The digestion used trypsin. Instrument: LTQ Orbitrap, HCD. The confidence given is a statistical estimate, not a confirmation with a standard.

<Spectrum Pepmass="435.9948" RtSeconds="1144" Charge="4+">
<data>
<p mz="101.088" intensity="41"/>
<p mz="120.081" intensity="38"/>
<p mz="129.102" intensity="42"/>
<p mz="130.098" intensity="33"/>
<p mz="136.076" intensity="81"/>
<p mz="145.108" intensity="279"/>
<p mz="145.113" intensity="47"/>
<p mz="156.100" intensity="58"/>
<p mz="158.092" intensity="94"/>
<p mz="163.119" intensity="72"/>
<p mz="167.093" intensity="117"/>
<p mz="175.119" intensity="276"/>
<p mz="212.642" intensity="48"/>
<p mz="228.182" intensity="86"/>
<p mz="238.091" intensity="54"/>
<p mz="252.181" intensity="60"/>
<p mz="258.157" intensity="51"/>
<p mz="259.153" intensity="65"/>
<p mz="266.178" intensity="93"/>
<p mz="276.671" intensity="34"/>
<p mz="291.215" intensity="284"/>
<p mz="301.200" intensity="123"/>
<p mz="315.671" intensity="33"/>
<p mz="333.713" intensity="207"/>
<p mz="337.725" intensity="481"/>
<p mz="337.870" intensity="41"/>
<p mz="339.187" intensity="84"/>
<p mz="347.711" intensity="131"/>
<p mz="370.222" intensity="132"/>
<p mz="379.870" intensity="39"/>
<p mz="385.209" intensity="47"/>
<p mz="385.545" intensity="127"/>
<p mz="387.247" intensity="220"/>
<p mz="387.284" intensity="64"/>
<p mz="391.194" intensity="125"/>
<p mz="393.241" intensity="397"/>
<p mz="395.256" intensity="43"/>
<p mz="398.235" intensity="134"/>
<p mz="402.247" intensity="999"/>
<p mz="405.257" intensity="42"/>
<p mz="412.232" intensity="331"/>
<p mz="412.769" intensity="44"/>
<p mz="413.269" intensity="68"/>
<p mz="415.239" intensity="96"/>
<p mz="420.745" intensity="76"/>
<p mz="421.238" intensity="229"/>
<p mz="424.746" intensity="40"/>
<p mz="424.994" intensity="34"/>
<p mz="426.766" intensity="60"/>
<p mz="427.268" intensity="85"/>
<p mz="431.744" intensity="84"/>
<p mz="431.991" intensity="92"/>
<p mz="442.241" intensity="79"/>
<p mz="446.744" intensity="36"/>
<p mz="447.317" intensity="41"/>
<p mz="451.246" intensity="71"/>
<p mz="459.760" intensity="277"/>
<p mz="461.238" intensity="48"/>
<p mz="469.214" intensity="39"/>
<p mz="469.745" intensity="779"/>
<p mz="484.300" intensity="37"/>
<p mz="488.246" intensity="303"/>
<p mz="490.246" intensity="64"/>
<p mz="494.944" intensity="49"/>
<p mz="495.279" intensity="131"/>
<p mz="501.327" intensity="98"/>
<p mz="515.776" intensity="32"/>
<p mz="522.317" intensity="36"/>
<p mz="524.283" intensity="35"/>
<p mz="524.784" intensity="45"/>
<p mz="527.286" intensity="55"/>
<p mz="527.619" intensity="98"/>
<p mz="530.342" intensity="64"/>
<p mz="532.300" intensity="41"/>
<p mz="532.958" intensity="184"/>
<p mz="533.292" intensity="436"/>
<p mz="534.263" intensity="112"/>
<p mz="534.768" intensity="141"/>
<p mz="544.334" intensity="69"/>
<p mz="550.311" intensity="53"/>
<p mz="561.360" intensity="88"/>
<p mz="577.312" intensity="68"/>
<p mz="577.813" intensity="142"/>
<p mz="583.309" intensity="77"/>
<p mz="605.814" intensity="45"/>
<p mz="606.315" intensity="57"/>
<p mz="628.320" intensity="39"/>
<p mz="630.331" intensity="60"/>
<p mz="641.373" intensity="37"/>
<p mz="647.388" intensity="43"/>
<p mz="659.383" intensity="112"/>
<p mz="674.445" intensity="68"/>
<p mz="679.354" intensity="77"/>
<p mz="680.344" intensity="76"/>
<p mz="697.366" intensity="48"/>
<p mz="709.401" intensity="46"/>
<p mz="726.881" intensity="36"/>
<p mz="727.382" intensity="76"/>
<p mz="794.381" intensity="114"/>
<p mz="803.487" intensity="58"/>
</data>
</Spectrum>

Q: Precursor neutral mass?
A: Taking the proton mass 1.00728 off the m/z and then multiplying by 4 gives 1739.950 Da.

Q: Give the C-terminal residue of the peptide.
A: Arginine [R].

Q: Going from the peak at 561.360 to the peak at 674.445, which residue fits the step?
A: The spacing of 113.085 matches leucine or isoleucine (L/I), whose residue mass is 113.084.

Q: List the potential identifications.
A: (itraq4)-NK(itraq4)YEDEINK(itraq4)R
Probability: 0.99
Also possible: -

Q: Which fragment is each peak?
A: 136.076 is Imm-Y, 145.108 is intact tag, 158.092 is y1-17, 175.119 is y1, 259.153 is b1, 266.178 is b2^2, 337.725 is y4^2, 347.711 is b3^2, 387.247 is int. NK(itraq4), 393.241 is y5-18^2, 402.247 is y5^2, 412.232 is b4^2, 431.744 is precursor-17^4, 431.991 is precursor-17^4 isotope, 447.317 is y2, 451.246 is y6-17^2, 459.760 is y6^2, 469.745 is b5^2, 494.944 is y9^3, 524.283 is y7^2, 524.784 is y7^2 isotope, 534.263 is b6^2, 534.768 is b6^2 isotope, 544.334 is y3-17, 561.360 is y3, 605.814 is y8^2, 606.315 is y8^2 isotope, 674.445 is y4, 803.487 is y5

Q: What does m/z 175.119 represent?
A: The signal at m/z 175.119 is annotated y1: the last residue (R), charge 1+.

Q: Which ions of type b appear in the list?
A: b1, b2, b3, b4, b5 and b6.